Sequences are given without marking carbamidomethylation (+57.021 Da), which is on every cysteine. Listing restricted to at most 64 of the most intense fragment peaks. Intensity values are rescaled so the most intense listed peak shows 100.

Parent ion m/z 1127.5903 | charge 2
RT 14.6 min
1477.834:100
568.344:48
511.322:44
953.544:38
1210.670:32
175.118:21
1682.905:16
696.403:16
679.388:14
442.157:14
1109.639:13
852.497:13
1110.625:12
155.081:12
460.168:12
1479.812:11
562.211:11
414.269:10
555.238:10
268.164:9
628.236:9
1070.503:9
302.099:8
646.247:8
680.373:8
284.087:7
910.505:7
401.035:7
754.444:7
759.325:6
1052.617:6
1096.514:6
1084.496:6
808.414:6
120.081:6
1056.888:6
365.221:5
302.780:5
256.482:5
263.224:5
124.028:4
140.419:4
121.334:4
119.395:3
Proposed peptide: GTEGDIGFPGITGVTGVQGPPGLK (good, 90%)
PTMs: none | Error: +0.9 ppm | Cleavages seen: 11 of 23 | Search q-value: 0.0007 | Residues whose order the peaks leave open: G1-D5, I6-F8, P9-I11, G16-V17, P21-K24
What each peak is:
| m/z | ion |
|---|---|
| 414.269 | y4 |
| 511.322 | y5 |
| 568.344 | y6 |
| 696.403 | y7 |
| 852.497 | y9 |
| 953.544 | y10 |
| 1052.617 | y11 |
| 1109.639 | y12 |
| 1210.670 | y13 |
| 1477.834 | y16 |
| 460.168 | b5 |
| 679.388 | y7-NH3 |
| 442.157 | b5-H2O |
| 555.238 | b6-H2O |
| 759.325 | b8-H2O |
| 155.081 | PG internal |
| 268.164 | PGI internal |
| 284.087 | EGD-H2O internal |
| 302.099 | EGD internal |
| 365.221 | PPGL internal |
| 120.081 | imm. F |

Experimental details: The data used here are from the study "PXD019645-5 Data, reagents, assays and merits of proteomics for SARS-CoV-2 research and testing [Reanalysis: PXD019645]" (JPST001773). Digestion of the proteins employed trypsin. Mass spectrometer: Orbitrap Fusion Lumos.